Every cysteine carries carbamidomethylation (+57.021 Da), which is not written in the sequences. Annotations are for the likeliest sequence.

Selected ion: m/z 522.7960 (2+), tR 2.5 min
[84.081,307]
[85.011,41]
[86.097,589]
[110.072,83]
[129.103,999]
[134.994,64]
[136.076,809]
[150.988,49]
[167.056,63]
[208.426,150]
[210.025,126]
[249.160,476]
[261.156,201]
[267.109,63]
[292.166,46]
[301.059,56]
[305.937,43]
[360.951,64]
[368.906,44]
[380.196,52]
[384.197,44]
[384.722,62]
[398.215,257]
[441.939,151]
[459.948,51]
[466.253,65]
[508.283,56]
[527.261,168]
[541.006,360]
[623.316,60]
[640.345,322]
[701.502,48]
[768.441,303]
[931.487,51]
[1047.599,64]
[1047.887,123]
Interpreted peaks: 84.081 (immonium K-17), 86.097 (immonium L/I), 110.072 (immonium H), 129.103 (y1-18), 136.076 (immonium Y), 249.160 (a2), 261.156 (y2), 267.109 (int. EH), 292.166 (int. YK), 380.196 (int. IEH), 384.722 (y6^2+), 398.215 (y3), 466.253 (y7^2+), 527.261 (y4), 623.316 (y5-17), 640.345 (y5), 768.441 (y6), 931.487 (y7)
Assignment: LYKIEHNK 0.99
PTMs: none; Elemental formula: C48H77N13O13; Calculated monoisotopic mass: 1043.5764 Da; Precursor mass error: +1.0 ppm; Bond coverage: 6 of 7; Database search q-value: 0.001

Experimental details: enzyme=trypsin. The instrument in this experiment was Q Exactive HF; ions were fragmented by HCD.